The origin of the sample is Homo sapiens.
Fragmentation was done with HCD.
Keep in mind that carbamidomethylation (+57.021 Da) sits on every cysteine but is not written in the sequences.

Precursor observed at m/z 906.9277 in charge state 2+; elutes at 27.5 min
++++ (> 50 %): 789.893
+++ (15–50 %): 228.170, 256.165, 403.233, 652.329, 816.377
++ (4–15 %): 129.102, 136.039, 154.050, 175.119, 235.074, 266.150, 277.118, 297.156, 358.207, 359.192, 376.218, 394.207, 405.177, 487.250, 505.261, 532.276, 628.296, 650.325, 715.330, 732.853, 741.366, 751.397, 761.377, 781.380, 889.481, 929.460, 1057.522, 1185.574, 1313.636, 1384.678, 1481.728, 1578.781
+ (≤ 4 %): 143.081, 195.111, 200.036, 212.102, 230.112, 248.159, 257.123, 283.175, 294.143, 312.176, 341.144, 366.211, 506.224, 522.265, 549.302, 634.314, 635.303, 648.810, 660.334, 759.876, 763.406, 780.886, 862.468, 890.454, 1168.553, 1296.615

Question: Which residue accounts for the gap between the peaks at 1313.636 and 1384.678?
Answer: The residue matching the gap of 71.042 is alanine (A), residue mass 71.037.

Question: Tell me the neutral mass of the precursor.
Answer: Taking the proton mass 1.00728 off the m/z and then multiplying by 2 gives 1811.841 Da.

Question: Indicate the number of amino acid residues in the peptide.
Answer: It has 16 residues.

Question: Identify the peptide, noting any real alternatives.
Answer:
1) SM[Oxidation]PPAQQQITSGQMHR (prob. 0.99)

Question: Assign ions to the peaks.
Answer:
ion	m/z
y14²⁺	789.893
y7	816.377
y13²⁺	741.366
y13	1481.728
PPAQ internal	394.207
b2	235.074
y9	1057.522
y14-NH3²⁺	781.380
y14	1578.781
y1	175.119
ITSG internal	359.192
PPA internal	266.150
y8	929.460
y6	715.330
y11	1313.636
PPAQQQ internal	650.325
y12	1384.678
y5	628.296
y13-NH3²⁺	732.853
PAQ internal	297.156
y2	312.176
PPAQQ internal	522.265
y11-NH3	1296.615
PP internal	195.111
y14-H2O²⁺	780.886
y11-NH3²⁺	648.810
QQ internal	257.123

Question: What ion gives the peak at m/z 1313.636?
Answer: The peak at m/z 1313.636 is y11: the last 11 residues (QQQITSGQMHR), charge 1+.

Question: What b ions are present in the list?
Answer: b2.